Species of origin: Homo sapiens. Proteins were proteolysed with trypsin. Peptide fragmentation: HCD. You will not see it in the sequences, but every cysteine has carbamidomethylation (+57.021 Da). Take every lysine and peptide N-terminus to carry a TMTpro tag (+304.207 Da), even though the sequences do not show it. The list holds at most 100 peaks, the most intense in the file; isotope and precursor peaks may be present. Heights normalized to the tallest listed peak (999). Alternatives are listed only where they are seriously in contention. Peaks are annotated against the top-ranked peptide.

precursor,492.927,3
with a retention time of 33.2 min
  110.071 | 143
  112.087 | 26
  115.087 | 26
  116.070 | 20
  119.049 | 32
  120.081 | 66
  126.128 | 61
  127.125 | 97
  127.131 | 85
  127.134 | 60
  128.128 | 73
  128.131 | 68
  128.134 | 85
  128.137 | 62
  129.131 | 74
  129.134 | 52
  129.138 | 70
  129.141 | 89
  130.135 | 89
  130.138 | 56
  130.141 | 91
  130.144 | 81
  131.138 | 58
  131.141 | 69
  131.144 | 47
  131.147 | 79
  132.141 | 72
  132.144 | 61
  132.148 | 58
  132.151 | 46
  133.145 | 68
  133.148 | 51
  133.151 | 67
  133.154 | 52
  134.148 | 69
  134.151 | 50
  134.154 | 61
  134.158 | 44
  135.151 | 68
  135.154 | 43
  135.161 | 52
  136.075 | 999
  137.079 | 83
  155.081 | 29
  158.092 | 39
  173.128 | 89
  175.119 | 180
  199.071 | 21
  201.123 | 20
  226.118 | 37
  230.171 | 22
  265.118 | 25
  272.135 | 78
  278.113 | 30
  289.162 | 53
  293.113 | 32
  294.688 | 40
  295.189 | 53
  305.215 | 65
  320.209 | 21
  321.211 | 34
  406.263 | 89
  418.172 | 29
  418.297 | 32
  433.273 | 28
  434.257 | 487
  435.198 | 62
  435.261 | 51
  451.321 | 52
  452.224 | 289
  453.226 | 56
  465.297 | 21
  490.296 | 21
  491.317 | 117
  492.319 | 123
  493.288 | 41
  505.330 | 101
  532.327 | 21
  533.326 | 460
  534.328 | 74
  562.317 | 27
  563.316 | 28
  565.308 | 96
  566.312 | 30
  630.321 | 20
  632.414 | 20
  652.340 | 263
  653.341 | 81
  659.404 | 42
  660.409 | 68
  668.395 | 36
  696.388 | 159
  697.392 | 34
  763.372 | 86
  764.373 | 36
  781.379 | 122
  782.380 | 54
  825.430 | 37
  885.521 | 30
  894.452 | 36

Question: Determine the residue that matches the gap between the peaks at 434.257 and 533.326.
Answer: For a gap of 99.069, the match is valine (V), with residue mass 99.068.

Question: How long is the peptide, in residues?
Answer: 9 residues long.

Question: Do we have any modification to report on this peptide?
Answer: No, none.

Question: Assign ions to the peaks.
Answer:
175.12	y1
289.16	y2
452.22	y3
565.31	y4
652.34	y5
781.38	y6
434.26	b1
533.33	b2
696.39	b3
825.43	b4
158.09	y1-NH3
272.14	y2-NH3
435.20	y3-NH3
763.37	y6-H2O
894.45	b5-H2O
406.26	a1
505.33	a2
668.40	a3
173.13	internal-SI-CO
201.12	internal-SI
265.12	internal-YE-CO
278.11	internal-YN
293.11	internal-YE
112.09	immonium R-NH3
136.08	immonium Y
305.22	cleaved tag
126.13	tag reporter
127.13	tag reporter
127.13	tag reporter
127.13	tag reporter
128.13	tag reporter
128.13	tag reporter
128.13	tag reporter
128.14	tag reporter
129.13	tag reporter
129.13	tag reporter
129.14	tag reporter
129.14	tag reporter
130.14	tag reporter
130.14	tag reporter
130.14	tag reporter
130.14	tag reporter
131.14	tag reporter
131.14	tag reporter
131.14	tag reporter
131.15	tag reporter
132.14	tag reporter
132.14	tag reporter
132.15	tag reporter
132.15	tag reporter
133.15	tag reporter
133.15	tag reporter
133.15	tag reporter
133.15	tag reporter
134.15	tag reporter
134.15	tag reporter
134.15	tag reporter
134.16	tag reporter
135.15	tag reporter
135.15	tag reporter
135.16	tag reporter
137.08	immonium Y isotope
435.26	b1 isotope
453.23	y3 isotope
534.33	b2 isotope
566.31	y4 isotope
653.34	y5 isotope
697.39	b3 isotope
764.37	y6-H2O isotope
782.38	y6 isotope

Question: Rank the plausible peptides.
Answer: EVYESIYNR
Assignment confidence: 99%

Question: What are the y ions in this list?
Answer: y1, y2, y3, y4, y5 and y6.

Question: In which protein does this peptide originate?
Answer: Autophagy-related protein 2 homolog A (ATG2A, Q2TAZ0), residues 828 to 836.

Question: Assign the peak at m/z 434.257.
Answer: For m/z 434.257, the assignment is b1: the first residue (E), charge 1+.

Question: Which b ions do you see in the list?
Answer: b1, b2, b3 and b4.